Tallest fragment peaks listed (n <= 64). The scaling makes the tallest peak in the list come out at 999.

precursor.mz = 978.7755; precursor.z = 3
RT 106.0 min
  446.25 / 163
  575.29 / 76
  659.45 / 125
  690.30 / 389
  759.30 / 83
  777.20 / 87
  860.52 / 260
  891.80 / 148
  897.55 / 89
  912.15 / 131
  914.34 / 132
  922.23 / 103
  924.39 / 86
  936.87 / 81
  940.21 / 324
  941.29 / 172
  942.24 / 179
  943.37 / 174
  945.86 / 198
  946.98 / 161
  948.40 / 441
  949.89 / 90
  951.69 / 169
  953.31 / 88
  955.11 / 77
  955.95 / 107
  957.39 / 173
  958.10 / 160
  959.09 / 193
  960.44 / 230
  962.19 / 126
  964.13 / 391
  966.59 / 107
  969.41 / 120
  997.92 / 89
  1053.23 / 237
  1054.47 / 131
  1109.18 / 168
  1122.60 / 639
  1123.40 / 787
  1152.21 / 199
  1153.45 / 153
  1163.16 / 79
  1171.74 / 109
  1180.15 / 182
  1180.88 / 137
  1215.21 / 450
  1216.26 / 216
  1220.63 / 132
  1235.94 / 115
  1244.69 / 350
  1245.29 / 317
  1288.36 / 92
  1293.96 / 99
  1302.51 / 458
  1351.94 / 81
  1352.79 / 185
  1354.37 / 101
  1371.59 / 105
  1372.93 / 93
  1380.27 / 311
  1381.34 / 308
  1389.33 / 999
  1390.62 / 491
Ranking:
1) [+229.1629]-TDEDSYIVFTYRPC[+57.0215]GC[+57.0215]C[+57.0215]SYVGR | very strong
Modified residues: a TMT 6/10/11-plex tag on the N-terminus, carbamidomethylation on C14, carbamidomethylation on C16 and carbamidomethylation on C17
Elemental formula: C123[13C]4H189N32[15N]O41S3
Mass error: +2.1 ppm
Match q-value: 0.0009
Stretches of unproven order: T1-D2, F9-R12, P13-C14, G15-V20
Marked peaks:
* 575.29 = b3
* 690.30 = b4
* 777.20 = b5
* 860.52 = b12++
* 891.80 = y14++
* 922.23 = b6-H2O
* 940.21 = b6
* 958.10 = y8
* 997.92 = y16++
* 1053.23 = b7
* 1123.40 = y18++
* 1152.21 = b8
* 1180.15 = y19++
* 1215.21 = y10
* 1216.26 = y10 isotope
* 1244.69 = y20++
* 1302.51 = y21++ or b19++
* 1351.94 = b20++
* 1371.59 = b21-H2O++ or y11
* 1380.27 = b21++

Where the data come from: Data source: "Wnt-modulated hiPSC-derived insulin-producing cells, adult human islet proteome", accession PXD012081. The sample analysed here came from Homo sapiens. Recorded for this sample: run type: fraction series; material: hiPSC-derived pancreatic endocrine cells and adult pancreatic islets (mixed in TMT pool); extract: basic pH reversed-phase peptide fraction. The sample was digested using trypsin. Which instrument and fragmentation? Orbitrap Fusion and CID. Expect fragment mass errors of up to 0.5 m/z.